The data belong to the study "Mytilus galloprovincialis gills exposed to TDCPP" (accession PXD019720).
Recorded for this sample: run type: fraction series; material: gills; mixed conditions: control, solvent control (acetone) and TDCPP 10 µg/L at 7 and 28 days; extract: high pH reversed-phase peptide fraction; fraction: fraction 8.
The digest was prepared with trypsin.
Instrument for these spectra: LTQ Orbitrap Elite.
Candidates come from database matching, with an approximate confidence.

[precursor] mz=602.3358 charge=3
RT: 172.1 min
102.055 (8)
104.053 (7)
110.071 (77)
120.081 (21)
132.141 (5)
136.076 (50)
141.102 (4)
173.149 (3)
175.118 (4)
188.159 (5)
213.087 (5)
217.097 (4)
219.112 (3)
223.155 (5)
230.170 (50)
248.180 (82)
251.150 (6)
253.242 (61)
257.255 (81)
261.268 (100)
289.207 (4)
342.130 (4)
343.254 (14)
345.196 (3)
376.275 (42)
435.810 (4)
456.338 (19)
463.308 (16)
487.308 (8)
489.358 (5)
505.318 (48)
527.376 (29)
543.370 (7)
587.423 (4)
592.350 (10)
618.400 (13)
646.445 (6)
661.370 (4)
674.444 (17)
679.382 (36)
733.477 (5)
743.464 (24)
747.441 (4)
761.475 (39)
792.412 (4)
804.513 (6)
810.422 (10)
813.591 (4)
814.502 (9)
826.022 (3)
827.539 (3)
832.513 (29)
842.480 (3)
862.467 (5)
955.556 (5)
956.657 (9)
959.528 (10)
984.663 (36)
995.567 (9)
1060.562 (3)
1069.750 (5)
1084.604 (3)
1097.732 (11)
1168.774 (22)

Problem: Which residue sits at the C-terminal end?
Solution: K = lysine.

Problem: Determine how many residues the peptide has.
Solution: Residues: 12.

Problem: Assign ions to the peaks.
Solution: 376.275 = y1; 463.308 = y2; 592.350 = y3; 679.382 = y4; 810.422 = y5; 343.254 = b1; 456.338 = b2; 527.376 = b3; 674.444 = b4; 761.475 = b5; 832.513 = b6; 995.567 = b7; 223.155 = y2-H2O^2; 661.370 = y4-H2O; 792.412 = y5-H2O; 743.464 = b5-H2O; 814.502 = b6-H2O; 646.445 = a4; 733.477 = a5; 804.513 = a6; 102.055 = immonium E; 104.053 = immonium M; 120.081 = immonium F; 136.076 = immonium Y; 230.170 = intact tag

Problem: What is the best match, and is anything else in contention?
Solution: [+229.1629]-LIAFSAYMSESK[+229.1629]
Reliability: near certain
Close rivals: none in contention

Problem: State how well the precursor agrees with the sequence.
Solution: The deviation from the calculated m/z of 602.3355 is +0.5 ppm.